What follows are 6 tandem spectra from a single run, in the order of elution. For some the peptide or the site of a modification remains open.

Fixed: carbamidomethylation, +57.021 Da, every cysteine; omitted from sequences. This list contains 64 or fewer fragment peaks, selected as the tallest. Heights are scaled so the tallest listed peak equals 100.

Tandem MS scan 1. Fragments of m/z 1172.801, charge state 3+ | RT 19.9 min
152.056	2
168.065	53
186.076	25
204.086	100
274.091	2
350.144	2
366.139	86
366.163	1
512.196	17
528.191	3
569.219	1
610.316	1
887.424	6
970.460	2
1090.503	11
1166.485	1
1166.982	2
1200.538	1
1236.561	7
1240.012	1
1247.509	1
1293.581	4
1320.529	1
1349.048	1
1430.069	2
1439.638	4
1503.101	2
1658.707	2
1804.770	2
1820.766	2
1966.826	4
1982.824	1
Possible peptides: unknown

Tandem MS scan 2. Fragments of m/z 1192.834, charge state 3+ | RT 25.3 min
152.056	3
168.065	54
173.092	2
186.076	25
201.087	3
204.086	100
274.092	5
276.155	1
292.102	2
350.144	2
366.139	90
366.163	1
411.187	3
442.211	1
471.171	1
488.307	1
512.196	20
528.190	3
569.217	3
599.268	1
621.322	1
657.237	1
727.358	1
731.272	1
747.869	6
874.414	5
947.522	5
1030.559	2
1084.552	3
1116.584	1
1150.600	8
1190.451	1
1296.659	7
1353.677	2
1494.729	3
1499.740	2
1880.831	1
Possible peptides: {"N(HexNAc6Hex6Fuc1NeuAc1)MTLLVEK with an M+1 precursor": "good"}
Calculated monoisotopic mass: 3574.4623 Da
Identified fragments: 168.065 is ox HexNAc-2H2O | 186.076 is ox HexNAc-H2O | 204.086 is ox HexNAc | 274.092 is ox NeuAc-H2O | 276.155 is y2 | 292.102 is ox NeuAc | 366.139 is ox HexHexNAc | 442.211 is b4-H2O | 488.307 is y4 | 512.196 is ox HexHexNAcFuc | 528.190 is ox Hex2HexNAc | 657.237 is ox HexHexNAcNeuAc | 947.522 is Y0 | 1150.600 is Y1 | 1296.659 is Y1+Fuc | 1353.677 is Y2 | 1499.740 is Y2+Fuc

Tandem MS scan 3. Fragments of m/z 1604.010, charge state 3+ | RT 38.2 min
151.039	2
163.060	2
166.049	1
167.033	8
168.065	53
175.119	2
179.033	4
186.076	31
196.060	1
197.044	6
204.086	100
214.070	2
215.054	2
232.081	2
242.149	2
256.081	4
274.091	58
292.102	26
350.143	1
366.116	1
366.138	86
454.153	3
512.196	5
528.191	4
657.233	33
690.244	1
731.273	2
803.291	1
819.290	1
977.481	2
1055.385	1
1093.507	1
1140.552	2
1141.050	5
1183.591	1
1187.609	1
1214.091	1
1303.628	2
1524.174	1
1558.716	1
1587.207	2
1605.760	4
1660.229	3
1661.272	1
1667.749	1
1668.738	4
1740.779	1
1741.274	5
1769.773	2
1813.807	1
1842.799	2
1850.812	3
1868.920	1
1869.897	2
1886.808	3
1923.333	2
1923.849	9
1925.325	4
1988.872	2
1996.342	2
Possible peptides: unassigned

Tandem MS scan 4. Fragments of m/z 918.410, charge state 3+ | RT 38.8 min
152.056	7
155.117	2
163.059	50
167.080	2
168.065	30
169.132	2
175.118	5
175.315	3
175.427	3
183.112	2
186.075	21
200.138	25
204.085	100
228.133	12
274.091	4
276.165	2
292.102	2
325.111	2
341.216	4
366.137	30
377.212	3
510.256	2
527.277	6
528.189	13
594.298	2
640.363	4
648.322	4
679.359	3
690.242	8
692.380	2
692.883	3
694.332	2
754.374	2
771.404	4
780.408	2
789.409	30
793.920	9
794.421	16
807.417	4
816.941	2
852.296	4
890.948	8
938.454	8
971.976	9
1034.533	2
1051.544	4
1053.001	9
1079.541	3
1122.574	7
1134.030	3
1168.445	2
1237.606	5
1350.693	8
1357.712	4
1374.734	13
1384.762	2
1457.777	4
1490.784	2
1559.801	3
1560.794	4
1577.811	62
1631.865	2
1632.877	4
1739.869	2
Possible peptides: {"NILDALMLNTTR carrying about 1378 Da of N-glycan of unsettled composition": "good"}
Identified fragments: 168.065 is ox HexNAc-2H2O | 175.118 is y1 | 186.075 is ox HexNAc-H2O | 200.138 is a2 | 204.085 is ox HexNAc | 228.133 is b2 | 276.165 is y2 | 341.216 is b3 | 366.137 is ox HexHexNAc | 377.212 is y3 | 510.256 is b5-NH3 | 527.277 is b5 | 528.189 is ox Hex2HexNAc | 594.298 is Y2 3+ | 640.363 is b6 | 648.322 is Y3 3+ | 754.374 is b7-NH3 | 771.404 is b7 | 789.409 is Y1 2+ | 890.948 is Y2 2+ | 971.976 is Y3 2+ | 1034.533 is y9 | 1053.001 is Y4 2+ | 1134.030 is Y5 2+ | 1374.734 is Y0 | 1577.811 is Y1

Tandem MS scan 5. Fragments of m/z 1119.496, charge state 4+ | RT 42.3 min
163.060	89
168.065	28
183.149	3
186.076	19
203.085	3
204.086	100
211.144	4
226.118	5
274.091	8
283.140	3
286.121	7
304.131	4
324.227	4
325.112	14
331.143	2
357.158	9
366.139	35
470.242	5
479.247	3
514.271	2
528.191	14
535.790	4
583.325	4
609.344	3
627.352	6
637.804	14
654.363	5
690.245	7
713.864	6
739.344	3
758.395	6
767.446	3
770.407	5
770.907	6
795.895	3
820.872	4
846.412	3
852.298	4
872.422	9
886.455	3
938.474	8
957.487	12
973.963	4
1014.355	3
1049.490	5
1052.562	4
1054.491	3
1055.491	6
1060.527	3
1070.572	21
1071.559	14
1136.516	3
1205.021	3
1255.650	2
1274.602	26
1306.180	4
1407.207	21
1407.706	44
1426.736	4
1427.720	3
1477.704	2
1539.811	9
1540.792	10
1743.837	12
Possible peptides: unidentified

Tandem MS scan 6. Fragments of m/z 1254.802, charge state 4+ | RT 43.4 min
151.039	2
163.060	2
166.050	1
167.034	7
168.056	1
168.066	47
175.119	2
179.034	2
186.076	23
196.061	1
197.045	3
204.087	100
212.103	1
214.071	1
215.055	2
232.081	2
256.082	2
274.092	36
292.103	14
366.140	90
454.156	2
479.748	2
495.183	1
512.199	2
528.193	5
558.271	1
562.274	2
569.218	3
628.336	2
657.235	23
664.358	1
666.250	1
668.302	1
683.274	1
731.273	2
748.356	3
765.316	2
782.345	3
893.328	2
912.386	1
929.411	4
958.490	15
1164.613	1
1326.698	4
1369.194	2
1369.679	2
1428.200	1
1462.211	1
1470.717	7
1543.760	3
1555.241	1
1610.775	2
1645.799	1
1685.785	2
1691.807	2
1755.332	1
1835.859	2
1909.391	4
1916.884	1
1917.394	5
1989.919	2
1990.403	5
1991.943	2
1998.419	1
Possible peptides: no peptide assigned

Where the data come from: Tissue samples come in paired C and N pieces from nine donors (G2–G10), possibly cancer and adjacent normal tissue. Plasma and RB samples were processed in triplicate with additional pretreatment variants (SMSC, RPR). The protein sample was treated with trypsin for digestion. Fragmentation mode: HCD.